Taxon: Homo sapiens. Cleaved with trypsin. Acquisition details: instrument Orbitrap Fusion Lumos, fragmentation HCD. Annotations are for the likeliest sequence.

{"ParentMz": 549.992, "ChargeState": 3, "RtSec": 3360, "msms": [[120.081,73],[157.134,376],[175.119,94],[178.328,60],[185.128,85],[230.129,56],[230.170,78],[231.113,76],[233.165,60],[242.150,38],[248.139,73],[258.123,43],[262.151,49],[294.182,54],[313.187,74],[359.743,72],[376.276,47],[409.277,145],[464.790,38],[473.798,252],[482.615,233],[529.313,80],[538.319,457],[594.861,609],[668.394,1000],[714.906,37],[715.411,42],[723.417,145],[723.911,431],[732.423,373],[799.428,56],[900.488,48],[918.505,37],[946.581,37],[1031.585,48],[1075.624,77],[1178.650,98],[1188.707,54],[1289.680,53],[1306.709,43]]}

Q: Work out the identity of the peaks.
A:
175.119,y1 +R
262.151,y2 +S
359.743,y4++ +K(+229.16)V
409.277,y5++ +V
946.581,y6 +E
473.798,y6++
1075.624,y7 +E
538.319,y7++
1188.707,y8 +L
594.861,y8++
668.394,y9++ +F
732.423,y10++ +Q
185.128,b2 +AL
313.187,b3 +Q
464.790,y6-H2O++
529.313,y7-H2O++
723.417,y10-H2O++
723.911,y10-NH3++
157.134,a2
242.150,internal LQ
120.081,immonium F
230.170,whole tag

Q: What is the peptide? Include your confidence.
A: ALQFLEEVK(+229.16)VSR [high]

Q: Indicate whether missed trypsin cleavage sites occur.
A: 1 (after K9).

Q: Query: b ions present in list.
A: b2 and b3.

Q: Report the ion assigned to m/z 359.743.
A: m/z 359.743 = y4++; the last 4 residues (KVSR), charge 2+.

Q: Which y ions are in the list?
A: y1, y2, y4, y5, y6, y7, y8, y9 and y10.